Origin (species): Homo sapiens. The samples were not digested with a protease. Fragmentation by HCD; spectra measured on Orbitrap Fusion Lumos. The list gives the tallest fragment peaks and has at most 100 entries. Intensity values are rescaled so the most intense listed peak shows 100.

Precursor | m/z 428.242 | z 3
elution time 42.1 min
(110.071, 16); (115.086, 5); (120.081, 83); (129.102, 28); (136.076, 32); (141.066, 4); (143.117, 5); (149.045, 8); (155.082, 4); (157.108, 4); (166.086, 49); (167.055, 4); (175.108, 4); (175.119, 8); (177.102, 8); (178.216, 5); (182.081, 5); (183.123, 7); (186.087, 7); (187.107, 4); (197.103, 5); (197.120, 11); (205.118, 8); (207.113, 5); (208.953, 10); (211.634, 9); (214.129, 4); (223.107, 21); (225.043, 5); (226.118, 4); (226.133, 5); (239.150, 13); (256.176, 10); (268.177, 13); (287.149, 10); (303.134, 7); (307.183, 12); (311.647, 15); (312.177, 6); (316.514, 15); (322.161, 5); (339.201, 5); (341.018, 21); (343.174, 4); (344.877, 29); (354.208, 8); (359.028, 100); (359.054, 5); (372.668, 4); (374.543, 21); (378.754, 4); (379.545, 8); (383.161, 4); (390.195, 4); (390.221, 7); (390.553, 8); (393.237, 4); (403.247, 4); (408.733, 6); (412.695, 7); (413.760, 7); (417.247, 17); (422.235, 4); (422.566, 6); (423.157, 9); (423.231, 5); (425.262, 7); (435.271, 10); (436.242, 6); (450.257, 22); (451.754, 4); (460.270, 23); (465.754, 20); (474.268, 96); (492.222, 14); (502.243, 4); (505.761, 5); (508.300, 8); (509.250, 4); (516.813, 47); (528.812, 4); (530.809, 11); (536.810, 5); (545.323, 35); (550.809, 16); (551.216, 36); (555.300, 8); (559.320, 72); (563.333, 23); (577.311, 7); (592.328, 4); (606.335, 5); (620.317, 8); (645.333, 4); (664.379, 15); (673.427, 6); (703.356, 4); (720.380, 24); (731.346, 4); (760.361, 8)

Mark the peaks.
166.086 (y1 +F), 223.107 (y2 +G), 606.335 (y5 +RNL), 720.380 (y6 +N), 592.328 (y10++), 256.176 (b2 +VR), 393.237 (b3 +H), 197.120 (b3++), 450.257 (b4 +G), 417.247 (b7++ +LNR), 474.268 (b8++ +N), 530.809 (b9++ +L), 559.320 (b10++ +G), 703.356 (y6-NH3), 505.761 (y9-NH3++), 239.150 (b2-NH3), 120.081 (b2-NH3++), 408.733 (b7-NH3++), 465.754 (b8-NH3++), 550.809 (b10-NH3++), 422.235 (p-H2O+++), 422.566 (p-NH3+++), 110.071 (immonium H)

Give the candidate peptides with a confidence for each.
VRHGLNRNLGF (99%)

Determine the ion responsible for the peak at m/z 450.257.
The ion observed at m/z 450.257 is b4. It represents the first 4 residues (VRHG), charge 1+.

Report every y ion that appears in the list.
y1, y2, y5, y6 and y10.

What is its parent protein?
Bifunctional 3'-phosphoadenosine 5'-phosphosulfate synthase 2 (PAPSS2, O95340), residues 81 to 91.